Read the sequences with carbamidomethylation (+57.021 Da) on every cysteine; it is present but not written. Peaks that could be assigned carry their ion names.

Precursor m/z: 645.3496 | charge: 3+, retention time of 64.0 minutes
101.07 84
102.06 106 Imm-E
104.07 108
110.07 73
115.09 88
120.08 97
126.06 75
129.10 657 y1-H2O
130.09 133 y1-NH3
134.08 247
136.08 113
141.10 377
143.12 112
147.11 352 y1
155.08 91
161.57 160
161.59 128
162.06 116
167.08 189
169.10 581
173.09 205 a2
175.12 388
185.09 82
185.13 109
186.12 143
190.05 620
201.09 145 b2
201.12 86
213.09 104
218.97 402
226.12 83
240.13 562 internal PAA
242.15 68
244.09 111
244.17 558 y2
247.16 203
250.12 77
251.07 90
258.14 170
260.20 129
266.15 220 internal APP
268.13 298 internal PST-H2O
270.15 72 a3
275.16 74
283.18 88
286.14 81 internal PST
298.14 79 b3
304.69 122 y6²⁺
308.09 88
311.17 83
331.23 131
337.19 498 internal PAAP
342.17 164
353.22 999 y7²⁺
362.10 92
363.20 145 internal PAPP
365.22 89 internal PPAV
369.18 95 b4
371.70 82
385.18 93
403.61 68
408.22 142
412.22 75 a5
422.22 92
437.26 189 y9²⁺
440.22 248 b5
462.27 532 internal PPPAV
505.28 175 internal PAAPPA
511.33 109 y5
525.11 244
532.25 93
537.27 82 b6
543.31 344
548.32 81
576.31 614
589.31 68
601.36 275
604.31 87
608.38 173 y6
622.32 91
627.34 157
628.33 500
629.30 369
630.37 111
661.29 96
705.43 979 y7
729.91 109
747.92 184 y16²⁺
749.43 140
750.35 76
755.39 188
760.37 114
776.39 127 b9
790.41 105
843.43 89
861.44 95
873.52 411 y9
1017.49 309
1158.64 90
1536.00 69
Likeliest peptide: AEPAAPPAAPSTPAPPPAVPK
Estimated probability: 99%
Alternatives: none close
Theoretical neutral mass: 1933.0309 Da
Protein: Protein PRRC2A (PRRC2A, P48634)
Protein positions: 506-526
Taxon: Homo sapiens
Precursor neutral mass: 1933.027 Da
Residues whose order the peaks leave open: A1-E2, P7-A9, P10-T12, P13-A14, P17-V19

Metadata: Sample source (organism): Homo sapiens. Recorded for this sample: material: CD4+ T helper cells (TH0 culture); treatment: UV crosslinking; extract: oligo-dT RNA interactome capture eluate, RNase treated. Enzymatic digestion was performed using trypsin. Acquisition: HCD on Q Exactive HF.